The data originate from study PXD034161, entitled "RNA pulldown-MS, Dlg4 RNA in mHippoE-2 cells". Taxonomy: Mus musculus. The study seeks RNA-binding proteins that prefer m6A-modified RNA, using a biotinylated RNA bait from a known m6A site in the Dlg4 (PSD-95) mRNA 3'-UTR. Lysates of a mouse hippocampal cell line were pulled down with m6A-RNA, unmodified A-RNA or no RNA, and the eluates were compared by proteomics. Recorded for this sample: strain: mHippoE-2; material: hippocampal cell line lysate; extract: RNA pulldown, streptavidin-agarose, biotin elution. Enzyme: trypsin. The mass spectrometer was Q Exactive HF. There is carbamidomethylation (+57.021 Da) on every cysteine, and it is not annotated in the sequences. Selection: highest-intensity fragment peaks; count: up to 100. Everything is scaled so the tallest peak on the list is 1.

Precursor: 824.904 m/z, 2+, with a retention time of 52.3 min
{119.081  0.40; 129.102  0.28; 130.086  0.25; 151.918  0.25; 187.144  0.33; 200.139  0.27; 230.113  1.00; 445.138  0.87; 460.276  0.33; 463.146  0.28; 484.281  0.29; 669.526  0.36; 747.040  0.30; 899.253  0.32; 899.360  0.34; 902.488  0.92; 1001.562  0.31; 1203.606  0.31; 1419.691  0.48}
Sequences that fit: {"TQDTDSVSNLQAELK": "90%"}
PTMs: none; Calculated monoisotopic mass: 1647.7952 Da; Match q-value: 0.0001; Taxon: Mus musculus; Order not shown by the fragments: T1-Q2, D3-T4, D5-S6, S8-Q11, A12-K15
Interpreted peaks: y1-H2O (129.102); y1-NH3 (130.086); b2 (230.113); y4 (460.276); y8 (902.488); y9 (1001.562); y11 (1203.606); y13 (1419.691)